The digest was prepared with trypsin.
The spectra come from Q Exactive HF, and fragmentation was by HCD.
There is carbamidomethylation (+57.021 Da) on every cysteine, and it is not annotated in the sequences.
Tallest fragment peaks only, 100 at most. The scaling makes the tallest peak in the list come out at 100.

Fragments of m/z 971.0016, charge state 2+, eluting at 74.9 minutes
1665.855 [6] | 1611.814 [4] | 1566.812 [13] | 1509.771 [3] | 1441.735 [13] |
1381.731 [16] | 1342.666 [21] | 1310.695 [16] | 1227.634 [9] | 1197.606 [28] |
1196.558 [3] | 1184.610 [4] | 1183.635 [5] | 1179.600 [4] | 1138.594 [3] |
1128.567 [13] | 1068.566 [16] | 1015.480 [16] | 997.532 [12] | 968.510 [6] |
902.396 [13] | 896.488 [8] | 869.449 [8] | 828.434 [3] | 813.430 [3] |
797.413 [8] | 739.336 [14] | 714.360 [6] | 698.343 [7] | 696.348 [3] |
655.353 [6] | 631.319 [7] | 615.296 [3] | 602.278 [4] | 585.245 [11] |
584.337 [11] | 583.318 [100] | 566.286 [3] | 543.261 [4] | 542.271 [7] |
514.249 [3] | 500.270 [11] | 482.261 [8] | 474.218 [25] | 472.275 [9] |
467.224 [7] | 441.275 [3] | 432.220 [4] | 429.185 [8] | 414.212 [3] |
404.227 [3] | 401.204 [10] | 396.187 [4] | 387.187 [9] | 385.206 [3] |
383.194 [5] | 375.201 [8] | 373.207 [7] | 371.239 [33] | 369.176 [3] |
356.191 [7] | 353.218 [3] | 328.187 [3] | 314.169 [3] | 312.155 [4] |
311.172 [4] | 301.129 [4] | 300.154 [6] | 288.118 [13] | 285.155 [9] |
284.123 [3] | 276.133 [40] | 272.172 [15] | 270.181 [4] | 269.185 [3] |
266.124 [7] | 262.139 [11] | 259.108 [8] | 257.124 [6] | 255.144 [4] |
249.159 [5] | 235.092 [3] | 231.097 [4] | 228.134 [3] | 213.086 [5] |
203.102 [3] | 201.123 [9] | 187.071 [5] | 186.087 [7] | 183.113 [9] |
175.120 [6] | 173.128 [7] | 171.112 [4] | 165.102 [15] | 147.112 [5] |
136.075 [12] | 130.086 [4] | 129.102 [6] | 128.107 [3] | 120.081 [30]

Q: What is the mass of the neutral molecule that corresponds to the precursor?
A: Evaluating 2 × (m/z − 1.00728) gives 1939.989 Da.

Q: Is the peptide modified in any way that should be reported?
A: Modifications to report: none.

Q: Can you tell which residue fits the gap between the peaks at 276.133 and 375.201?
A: Gap 99.068: valine (V), residue mass 99.068.

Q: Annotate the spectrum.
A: 175.120 (y1), 272.172 (y2), 371.239 (y3), 583.318 (y5), 698.343 (y6), 797.413 (y7), 896.488 (y8), 997.532 (y9), 1068.566 (y10), 1197.606 (y11), 1310.695 (y12), 1381.731 (y13), 1509.771 (y14), 1566.812 (y15), 1665.855 (y16), 276.133 (b2), 375.201 (b3), 432.220 (b4), 631.319 (b6), 255.144 (y2-NH3), 566.286 (y5-NH3), 1179.600 (y11-H2O), 259.108 (b2-NH3), 414.212 (b4-H2O), 542.271 (b5-H2O), 543.261 (b5-NH3), 404.227 (a4), 173.128 (internal-TV-CO), 183.113 (internal-TV-H2O), 186.087 (internal-GQ), 201.123 (internal-TV), 213.086 (internal-DP), 228.134 (internal-QV), 257.124 (internal-GQA), 285.155 (internal-QVG), 312.155 (internal-VDP), 314.169 (internal-AIE), 356.191 (internal-VGQA), 385.206 (internal-AIEA), 401.204 (internal-EATV), 120.081 (imm(F))

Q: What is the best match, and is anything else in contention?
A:
- FQVGQAIEATVVDPDVPR (99%)

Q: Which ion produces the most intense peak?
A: At m/z 583.318: y5, corresponding to the last 5 residues (PDVPR), charge 1+.